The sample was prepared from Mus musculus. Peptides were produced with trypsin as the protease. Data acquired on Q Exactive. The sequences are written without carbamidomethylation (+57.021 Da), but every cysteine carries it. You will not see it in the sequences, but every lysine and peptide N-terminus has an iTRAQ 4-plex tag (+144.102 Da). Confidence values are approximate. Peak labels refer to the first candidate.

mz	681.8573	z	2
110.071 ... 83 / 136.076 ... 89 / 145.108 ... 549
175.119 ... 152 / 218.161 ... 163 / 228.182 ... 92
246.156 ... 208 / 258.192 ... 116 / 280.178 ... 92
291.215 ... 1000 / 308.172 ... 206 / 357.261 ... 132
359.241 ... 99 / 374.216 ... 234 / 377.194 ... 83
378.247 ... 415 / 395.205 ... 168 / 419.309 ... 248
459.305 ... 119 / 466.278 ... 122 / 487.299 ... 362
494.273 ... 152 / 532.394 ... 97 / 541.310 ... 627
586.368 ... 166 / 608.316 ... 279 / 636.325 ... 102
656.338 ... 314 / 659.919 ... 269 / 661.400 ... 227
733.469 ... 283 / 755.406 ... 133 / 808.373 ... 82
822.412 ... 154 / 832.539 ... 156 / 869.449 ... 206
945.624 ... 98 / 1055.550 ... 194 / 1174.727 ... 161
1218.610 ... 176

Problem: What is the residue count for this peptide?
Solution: It contains 9 residues.

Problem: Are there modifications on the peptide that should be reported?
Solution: None.

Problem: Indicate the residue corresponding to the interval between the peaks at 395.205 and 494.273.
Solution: Measured gap 99.068 versus residue mass 99.068: a match to valine (V).

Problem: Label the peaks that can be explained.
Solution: [(291.215, "y1 +K"), (378.247, "y2 +S"), (541.310, "y3 +Y"), (656.338, "y4 +D"), (755.406, "y5 +V"), (869.449, "y6 +N"), (1055.550, "y8 +SV"), (308.172, "b1 +Y"), (395.205, "b2 +S"), (494.273, "b3 +V"), (608.316, "b4 +N"), (822.412, "b6 +VD"), (377.194, "b2-H2O"), (280.178, "a1"), (466.278, "a3"), (136.076, "immonium Y"), (145.108, "tag ion")]

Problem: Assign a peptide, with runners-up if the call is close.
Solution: YSVNVDYSK (very strong, 99%)

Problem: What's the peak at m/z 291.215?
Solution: The annotation at m/z 291.215 is y1, which stands for the last residue (K), charge 1+.

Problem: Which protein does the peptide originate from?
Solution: Cytochrome c oxidase subunit NDUFA4 (Ndufa4, Q62425), residues 66 to 74.